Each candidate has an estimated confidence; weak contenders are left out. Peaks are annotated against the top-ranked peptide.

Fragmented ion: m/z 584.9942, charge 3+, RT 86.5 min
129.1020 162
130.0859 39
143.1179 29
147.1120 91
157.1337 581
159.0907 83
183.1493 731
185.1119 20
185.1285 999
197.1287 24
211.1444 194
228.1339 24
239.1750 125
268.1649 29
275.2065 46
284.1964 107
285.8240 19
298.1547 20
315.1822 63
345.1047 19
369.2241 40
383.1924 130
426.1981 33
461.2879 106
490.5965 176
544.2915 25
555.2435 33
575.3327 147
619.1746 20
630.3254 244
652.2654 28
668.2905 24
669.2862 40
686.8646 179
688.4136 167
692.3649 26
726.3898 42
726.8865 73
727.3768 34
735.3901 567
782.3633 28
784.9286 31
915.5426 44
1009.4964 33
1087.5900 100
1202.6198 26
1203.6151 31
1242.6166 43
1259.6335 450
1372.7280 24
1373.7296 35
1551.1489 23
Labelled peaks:
  129.10 y1-18
  130.09 y1-17
  147.11 y1
  157.13 a2
  159.09 imm(W)
  183.15 int PI-28
  185.13 b2
  197.13 int VP
  211.14 int PI
  228.13 int NL
  268.16 int AVP
  275.21 y2
  284.20 b3
  315.18 int WK
  345.10 int GDGD
  383.19 int PIGD
  461.29 y3
  490.60 y13^3
  544.29 y9^2
  555.24 int PIGDGD
  575.33 y4
  630.33 y11^2
  686.86 y12^2
  688.41 y5
  726.39 y13-18^2
  726.89 y13-17^2
  735.39 y13^2
  784.93 y14^2
  915.54 y7
  1087.59 y9
  1202.62 y10
  1203.62 y10 isotope
  1242.62 y11-17
  1259.63 y11
  1372.73 y12
  1373.73 y12 isotope
Likeliest peptide: LAVPIGDGDNLLNWKK 99%
Formula: C80H129N21O23 | Monoisotopic mass: 1751.9570 Da | Precursor error: +2.1 ppm | Explained intensity: 92% | Backbone bonds with an ion: 12 of 15 | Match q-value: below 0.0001 | Protein match: Uncharacterized protein YoeB (yoeB, O34841) | Location: 116-131 | Taxon: Bacillus subtilis | Precursor neutral mass: 1751.961 Da

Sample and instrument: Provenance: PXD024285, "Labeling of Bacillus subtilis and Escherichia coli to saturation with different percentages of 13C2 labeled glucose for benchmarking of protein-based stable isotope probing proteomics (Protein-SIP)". Species in the dataset: Escherichia coli and Bacillus subtilis subsp. subtilis 6051-HGW. Recorded for this sample: strain: ATCC 6051; material: cells; medium: Bacillus minimal medium with glucose; treatment: glucose-2-13C labeling; dose: 0% 13C2 glucose (natural abundance). Enzyme used for proteolysis: trypsin. Measured on Q Exactive Plus (HCD).